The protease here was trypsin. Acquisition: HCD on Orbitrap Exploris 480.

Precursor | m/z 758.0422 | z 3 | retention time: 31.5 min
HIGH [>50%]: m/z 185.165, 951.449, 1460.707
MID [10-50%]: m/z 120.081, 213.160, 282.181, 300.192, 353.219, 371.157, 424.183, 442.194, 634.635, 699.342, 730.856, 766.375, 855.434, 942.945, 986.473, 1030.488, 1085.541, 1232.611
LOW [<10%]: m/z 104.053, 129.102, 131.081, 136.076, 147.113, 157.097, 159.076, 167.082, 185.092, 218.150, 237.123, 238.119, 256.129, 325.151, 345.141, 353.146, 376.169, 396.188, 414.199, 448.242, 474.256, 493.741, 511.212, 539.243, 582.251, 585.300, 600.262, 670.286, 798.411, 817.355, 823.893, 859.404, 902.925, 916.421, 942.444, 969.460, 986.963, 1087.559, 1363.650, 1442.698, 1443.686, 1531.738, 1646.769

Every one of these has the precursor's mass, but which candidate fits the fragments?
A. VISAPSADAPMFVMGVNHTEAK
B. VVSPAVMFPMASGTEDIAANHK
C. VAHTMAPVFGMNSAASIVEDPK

Answer A: VISAPSADAPMFVMGVNHTEAK.

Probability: 0.99
Annotation: 147.11 -> y1, 218.15 -> y2, 448.24 -> y4, 585.30 -> y5, 699.34 -> y6, 798.41 -> y7, 855.43 -> y8, 986.47 -> y9, 493.74 -> y9²⁺, 1085.54 -> y10, 1232.61 -> y11, 1363.65 -> y12, 1460.71 -> y13, 730.86 -> y13²⁺, 1531.74 -> y14, 766.38 -> y14²⁺, 1646.77 -> y15, 823.89 -> y15²⁺, 859.40 -> y16²⁺, 902.93 -> y17²⁺, 951.45 -> y18²⁺, 986.96 -> y19²⁺, 1030.49 -> y20²⁺, 213.16 -> b2, 300.19 -> b3, 129.10 -> y1-H2O, 1442.70 -> y13-H2O, 1443.69 -> y13-NH3, 942.44 -> y18-H2O²⁺, 282.18 -> b3-H2O, 353.22 -> b4-H2O, 185.17 -> a2, 131.08 -> int SA-CO, 157.10 -> int GV, 159.08 -> int SA, 167.08 -> int PS-H2O, 185.09 -> int PS, 238.12 -> int SAP-H2O, 256.13 -> int SAP, 345.14 -> int SADA, 371.16 -> int PSAD, 376.17 -> int PMF, 442.19 -> int PSADA, 539.24 -> int PSADAP, 104.05 -> Imm-M, 120.08 -> Imm-F, 942.95 -> y18-H2O²⁺ 13C